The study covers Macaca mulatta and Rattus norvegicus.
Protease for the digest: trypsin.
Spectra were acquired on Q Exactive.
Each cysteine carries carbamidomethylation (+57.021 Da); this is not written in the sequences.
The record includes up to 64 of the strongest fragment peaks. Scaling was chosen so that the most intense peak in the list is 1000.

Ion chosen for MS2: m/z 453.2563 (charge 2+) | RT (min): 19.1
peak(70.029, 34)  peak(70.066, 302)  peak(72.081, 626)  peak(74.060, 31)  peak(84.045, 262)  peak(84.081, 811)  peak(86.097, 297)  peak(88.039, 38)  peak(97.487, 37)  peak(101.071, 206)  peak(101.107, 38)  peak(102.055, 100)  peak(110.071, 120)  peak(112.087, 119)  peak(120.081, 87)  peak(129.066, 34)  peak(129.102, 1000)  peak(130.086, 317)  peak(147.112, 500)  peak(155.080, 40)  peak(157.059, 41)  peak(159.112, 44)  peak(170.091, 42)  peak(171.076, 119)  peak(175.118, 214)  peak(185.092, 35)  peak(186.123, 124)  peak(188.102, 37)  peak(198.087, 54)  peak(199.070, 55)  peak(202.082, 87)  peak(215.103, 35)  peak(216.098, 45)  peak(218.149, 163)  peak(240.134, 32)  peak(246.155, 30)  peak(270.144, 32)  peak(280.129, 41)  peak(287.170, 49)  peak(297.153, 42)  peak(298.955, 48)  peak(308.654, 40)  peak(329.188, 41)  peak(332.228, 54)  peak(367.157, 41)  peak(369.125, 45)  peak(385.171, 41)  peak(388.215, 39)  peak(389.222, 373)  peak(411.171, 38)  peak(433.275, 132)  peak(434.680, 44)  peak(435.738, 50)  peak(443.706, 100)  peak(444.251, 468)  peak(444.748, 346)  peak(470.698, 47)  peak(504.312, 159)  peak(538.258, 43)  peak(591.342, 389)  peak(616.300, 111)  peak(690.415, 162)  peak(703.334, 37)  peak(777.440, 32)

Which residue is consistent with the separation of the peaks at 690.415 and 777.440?
With a residue mass of 87.032, serine (S) matches the gap of 87.025.

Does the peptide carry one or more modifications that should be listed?
No.

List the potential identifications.
QSVSATGKK
Probability correct: 99%

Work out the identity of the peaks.
147.112 y1; 332.228 y3; 433.275 y4; 504.312 y5; 591.342 y6; 690.415 y7; 777.440 y8; 389.222 y8++; 216.098 b2; 129.102 y1-H2O; 130.086 y1-NH3; 198.087 b2-H2O; 199.070 b2-NH3; 297.153 b3-H2O; 385.171 b4-NH3; 101.071 a1; 188.102 a2; 287.170 a3; 444.251 p-H2O++; 444.748 p-NH3++; 186.123 GK internal; 72.081 imm(V); 74.060 imm(T); 84.045 imm(Q-NH3); 84.081 imm(K-NH3); 101.107 imm(K)